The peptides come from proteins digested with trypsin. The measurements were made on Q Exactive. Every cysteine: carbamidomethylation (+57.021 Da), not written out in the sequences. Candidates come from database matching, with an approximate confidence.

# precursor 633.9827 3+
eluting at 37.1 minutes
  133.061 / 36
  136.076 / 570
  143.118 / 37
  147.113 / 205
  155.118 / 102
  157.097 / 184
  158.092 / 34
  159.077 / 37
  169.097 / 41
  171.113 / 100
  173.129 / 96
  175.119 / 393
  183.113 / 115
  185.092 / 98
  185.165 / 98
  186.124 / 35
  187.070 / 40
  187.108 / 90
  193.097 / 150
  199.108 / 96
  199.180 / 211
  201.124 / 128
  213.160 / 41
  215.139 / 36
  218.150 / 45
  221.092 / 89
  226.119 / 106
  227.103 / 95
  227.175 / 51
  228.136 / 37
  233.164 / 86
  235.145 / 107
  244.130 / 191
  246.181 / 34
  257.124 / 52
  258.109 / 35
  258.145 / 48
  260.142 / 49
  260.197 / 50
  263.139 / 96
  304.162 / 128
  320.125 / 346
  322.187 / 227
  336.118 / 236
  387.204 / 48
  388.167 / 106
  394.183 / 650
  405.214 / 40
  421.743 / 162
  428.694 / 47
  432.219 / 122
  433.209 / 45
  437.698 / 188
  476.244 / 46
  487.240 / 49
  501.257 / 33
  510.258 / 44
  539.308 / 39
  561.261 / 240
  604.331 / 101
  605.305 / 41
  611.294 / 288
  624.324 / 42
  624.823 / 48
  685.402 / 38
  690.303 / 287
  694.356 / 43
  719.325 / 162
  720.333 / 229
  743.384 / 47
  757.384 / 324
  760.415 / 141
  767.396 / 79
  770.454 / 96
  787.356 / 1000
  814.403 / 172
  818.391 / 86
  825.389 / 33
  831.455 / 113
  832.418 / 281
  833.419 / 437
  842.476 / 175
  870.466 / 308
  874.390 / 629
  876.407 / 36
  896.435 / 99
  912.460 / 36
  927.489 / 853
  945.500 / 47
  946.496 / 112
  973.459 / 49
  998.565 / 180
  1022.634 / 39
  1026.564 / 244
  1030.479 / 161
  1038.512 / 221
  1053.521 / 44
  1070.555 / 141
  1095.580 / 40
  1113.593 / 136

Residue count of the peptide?
Residues: 17.

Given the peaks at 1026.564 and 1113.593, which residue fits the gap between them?
Gap of 87.029 observed, consistent with residue mass 87.032 for serine (S).

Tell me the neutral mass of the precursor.
A neutral mass of 1898.926 Da follows from (m/z − 1.00728) × 3.

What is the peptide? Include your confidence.
LSVRDEGIGVSPEEQER
Assignment confidence: 99%

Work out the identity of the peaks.
int GI-CO 143.12
int GV 157.10
y1-NH3+ 158.09
int EG-CO 159.08
int SV-H2O 169.10
int GI 171.11
a2+ 173.13
y1+ 175.12
b2-H2O+ 183.11
int SP 185.09
int EG 187.07
int SV 187.11
int PE-CO 199.11
b2+ 201.12
int GVS-H2O 226.12
int PE 227.10
int GIG 228.14
int GVS 244.13
int EQ 258.11
y2+ 304.16
y6++ 394.18
y7-H2O++ 428.69
y3+ 432.22
y7++ 437.70
y8++ 487.24
y4+ 561.26
y5+ 690.30
b7+ 757.38
y6+ 787.36
a8+ 842.48
b8+ 870.47
y7+ 874.39
b9+ 927.49
y8+ 973.46
a10+ 998.57
b10+ 1026.56
y9+ 1030.48
b11-H2O+ 1095.58
b11+ 1113.59